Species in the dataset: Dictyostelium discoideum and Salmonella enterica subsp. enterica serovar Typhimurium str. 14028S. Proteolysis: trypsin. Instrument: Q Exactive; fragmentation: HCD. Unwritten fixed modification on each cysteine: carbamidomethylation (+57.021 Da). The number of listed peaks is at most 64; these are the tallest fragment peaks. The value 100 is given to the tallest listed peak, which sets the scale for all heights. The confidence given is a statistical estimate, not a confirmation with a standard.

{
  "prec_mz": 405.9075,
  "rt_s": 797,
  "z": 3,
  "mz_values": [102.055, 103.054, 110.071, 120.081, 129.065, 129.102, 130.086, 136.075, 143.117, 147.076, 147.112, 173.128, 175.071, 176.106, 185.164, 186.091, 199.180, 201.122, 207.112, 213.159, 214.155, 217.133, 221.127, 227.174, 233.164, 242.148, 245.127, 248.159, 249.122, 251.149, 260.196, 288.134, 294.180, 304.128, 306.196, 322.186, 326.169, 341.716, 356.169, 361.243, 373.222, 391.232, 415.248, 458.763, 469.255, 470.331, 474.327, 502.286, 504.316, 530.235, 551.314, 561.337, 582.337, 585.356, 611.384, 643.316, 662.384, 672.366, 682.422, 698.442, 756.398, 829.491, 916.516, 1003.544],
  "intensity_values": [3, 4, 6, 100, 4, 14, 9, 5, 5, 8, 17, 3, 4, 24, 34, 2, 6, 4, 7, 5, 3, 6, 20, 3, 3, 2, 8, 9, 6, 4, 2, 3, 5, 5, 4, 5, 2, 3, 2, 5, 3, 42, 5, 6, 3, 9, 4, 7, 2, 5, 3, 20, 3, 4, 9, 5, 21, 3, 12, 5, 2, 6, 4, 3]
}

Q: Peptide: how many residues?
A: A total of 11 residues.

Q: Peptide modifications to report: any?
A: No, there is none to report.

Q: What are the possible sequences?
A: VISSFAHLLTK, 0.99

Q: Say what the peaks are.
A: 110.071 = imm(H), 120.081 = imm(F), 129.102 = y1-H2O, 130.086 = y1-NH3, 147.076 = internal SS-CO, 147.112 = y1, 173.128 = internal IS-CO, 175.071 = internal SS, 185.164 = a2, 199.180 = internal LL-CO, 201.122 = internal IS, 213.159 = b2, 227.174 = internal LL, 248.159 = y2, 251.149 = internal HL, 306.196 = y5^2, 322.186 = internal AHL, 341.716 = y6^2, 356.169 = internal FAH, 361.243 = y3, 415.248 = y7^2, 458.763 = y8^2, 469.255 = internal FAHL, 474.327 = y4, 611.384 = y5, 682.422 = y6, 829.491 = y7, 916.516 = y8, 1003.544 = y9

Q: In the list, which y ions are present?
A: y1, y2, y3, y4, y5, y6, y7, y8 and y9.